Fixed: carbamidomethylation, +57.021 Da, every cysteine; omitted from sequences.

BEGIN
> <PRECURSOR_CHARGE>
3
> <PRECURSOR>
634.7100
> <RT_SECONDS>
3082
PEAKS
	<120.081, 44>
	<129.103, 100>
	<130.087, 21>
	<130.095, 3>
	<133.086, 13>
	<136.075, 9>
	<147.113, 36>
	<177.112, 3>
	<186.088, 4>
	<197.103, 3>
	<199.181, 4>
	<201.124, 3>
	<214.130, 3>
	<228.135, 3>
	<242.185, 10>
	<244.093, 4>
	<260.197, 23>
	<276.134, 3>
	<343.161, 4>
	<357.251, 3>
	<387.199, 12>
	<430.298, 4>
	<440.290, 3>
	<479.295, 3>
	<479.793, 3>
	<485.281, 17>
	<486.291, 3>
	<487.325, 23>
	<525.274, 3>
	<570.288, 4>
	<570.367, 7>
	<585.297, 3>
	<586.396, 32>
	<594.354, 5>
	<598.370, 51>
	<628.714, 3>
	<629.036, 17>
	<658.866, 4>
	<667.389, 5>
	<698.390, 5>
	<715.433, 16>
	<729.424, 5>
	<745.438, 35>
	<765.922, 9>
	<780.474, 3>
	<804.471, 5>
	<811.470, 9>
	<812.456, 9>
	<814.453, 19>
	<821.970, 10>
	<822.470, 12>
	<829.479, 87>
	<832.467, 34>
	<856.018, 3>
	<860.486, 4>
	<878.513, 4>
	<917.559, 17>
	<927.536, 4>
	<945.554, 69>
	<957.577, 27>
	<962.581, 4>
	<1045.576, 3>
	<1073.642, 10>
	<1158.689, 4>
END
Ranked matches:
1. GRASLIFSLKNEVGGLIK, 99%
Molecular formula: C86H148N24O24 | Matched intensity: 86% | Protein: Tryptophan 5-hydroxylase 1 (TPH1, P17752) | Observed mass: 1901.108 Da
Ion assignments:
m/z 120.08: immonium F
m/z 129.10: y1-H2O
m/z 130.09: y1-NH3
m/z 147.11: y1
m/z 197.10: b2-NH3
m/z 201.12: int(SL)
m/z 214.13: b2
m/z 228.14: int(GGL)
m/z 242.19: y2-H2O
m/z 244.09: int(NE)
m/z 260.20: y2
m/z 343.16: int(NEV)
m/z 430.30: y4
m/z 479.30: y9++
m/z 479.79: y9++ 13C
m/z 485.28: b5
m/z 487.33: y5
m/z 586.40: y6
m/z 594.35: b11++
m/z 598.37: b6
m/z 628.71: parent-H2O+++
m/z 629.04: parent-NH3+++
m/z 658.87: b12++
m/z 715.43: y7
m/z 745.44: b7
m/z 804.47: a8
m/z 811.47: y8-H2O
m/z 812.46: y8-NH3
m/z 814.45: b8-H2O
m/z 821.97: b16++
m/z 822.47: b16++ 13C
m/z 829.48: y8
m/z 832.47: b8
m/z 878.51: b17++
m/z 917.56: a9
m/z 927.54: b9-H2O
m/z 945.55: b9
m/z 957.58: y9
m/z 1073.64: b10

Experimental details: Source species: Homo sapiens. Enzymatic digestion was performed using trypsin. The experiment used HCD for fragmentation.